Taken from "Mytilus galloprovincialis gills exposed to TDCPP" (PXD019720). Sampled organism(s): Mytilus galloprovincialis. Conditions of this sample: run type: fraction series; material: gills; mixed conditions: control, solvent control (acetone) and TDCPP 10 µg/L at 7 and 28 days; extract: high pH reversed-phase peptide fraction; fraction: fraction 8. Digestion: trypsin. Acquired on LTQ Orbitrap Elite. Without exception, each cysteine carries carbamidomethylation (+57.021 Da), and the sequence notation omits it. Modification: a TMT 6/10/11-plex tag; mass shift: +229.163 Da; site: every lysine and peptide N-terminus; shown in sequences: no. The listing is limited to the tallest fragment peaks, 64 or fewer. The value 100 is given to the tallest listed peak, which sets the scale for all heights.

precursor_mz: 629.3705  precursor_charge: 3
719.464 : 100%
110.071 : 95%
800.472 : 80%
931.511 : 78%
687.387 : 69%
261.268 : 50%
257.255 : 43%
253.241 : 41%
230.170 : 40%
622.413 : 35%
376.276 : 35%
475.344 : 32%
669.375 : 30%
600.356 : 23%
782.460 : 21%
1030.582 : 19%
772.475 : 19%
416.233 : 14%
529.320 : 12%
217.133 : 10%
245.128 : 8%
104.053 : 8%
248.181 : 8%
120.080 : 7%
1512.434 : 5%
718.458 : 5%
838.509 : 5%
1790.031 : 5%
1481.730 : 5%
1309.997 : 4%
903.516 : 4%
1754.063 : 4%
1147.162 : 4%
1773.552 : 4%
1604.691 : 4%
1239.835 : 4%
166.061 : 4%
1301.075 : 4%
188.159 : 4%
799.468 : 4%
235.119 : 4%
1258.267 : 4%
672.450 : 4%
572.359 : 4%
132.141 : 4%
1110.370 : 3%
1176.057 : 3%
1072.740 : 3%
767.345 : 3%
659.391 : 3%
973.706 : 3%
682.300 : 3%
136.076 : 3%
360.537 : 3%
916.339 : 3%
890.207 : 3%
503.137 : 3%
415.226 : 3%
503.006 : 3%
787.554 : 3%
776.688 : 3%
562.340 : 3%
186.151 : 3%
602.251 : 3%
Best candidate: ADLASLMVHPFVK
Estimated confidence: 99%
Monoisotopic mass: 1885.0901 Da
Error: -0.2 ppm
Explained intensity: 73%
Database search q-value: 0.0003
Source protein: mitogen-activated protein kinase kinase (MGAL_10B007939, A0A8B6CWY2)
Measured neutral mass: 1885.090 Da
Order not shown by the fragments: A1-D2
Fragment annotation:
| m/z | ion |
|---|---|
| 104.05 | imm M |
| 110.07 | imm H |
| 120.08 | imm F |
| 217.13 | internal PF-CO |
| 230.17 | cleaved tag |
| 235.12 | internal HP |
| 245.13 | internal PF |
| 376.28 | y1 |
| 416.23 | b2 |
| 475.34 | y2 |
| 529.32 | b3 |
| 572.36 | a4 |
| 600.36 | b4 |
| 622.41 | y3 |
| 659.39 | a5 |
| 669.38 | b5-H2O |
| 687.39 | b5 |
| 719.46 | y4 |
| 772.48 | a6 |
| 782.46 | b6-H2O |
| 800.47 | b6 |
| 903.52 | a7 |
| 931.51 | b7 |
| 1030.58 | b8 |